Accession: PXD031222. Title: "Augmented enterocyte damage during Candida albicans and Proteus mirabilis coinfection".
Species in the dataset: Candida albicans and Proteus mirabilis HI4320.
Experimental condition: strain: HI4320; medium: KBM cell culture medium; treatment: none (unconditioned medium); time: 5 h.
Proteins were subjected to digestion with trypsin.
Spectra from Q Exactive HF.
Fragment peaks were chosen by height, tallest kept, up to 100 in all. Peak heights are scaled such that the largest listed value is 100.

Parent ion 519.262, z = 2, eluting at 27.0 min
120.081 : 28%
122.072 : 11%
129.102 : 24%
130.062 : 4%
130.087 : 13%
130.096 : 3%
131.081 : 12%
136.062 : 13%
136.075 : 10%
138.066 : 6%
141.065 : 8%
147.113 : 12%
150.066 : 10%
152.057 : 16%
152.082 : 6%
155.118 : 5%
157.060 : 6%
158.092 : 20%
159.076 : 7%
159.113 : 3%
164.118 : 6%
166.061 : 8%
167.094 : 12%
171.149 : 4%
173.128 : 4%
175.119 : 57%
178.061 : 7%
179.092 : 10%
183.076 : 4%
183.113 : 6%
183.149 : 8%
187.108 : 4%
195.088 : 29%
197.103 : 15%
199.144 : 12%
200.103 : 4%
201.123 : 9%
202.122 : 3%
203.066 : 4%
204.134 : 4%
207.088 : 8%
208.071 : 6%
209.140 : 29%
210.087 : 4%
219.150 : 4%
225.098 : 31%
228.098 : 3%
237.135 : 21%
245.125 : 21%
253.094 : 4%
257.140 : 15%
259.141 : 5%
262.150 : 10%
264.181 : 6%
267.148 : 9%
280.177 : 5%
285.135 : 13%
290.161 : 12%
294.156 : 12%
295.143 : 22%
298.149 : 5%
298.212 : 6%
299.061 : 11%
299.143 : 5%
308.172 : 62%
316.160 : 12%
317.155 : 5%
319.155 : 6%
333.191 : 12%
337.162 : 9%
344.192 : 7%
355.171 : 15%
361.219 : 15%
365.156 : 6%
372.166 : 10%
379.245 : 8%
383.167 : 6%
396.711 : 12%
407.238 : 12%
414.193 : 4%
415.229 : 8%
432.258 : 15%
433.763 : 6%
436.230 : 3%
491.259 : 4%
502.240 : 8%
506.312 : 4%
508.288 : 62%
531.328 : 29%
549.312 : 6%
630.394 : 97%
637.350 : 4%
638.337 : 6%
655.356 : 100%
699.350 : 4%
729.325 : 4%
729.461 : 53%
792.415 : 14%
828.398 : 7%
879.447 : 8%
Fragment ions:
y1	175.119
y2	262.150
y3	361.219
y4	508.288
y5	655.356
y6	792.415
y6++	396.711
y7	879.447
b2	159.076
b4	383.167
y1-NH3	158.092
y2-NH3	245.125
y3-NH3	344.192
y4-NH3	491.259
y5-H2O	637.350
b2-H2O	141.065
b3-H2O	228.098
b4-H2O	365.156
a2	131.081
a4	355.171
int. SHF	372.166
Imm-F	120.081
Top hit: GTSHFFVSR
Conf.: 99%
Elemental formula: C47H68N14O13
Explained intensity: 32%
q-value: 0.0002
Source protein: Acetate kinase (ackA, B4EZD9)
Position in protein: 183-191
Organism: Proteus mirabilis
Precursor neutral mass: 1036.509 Da
Specificity: one end was not made by the enzyme
Order not fixed by the main ion series: G1-T2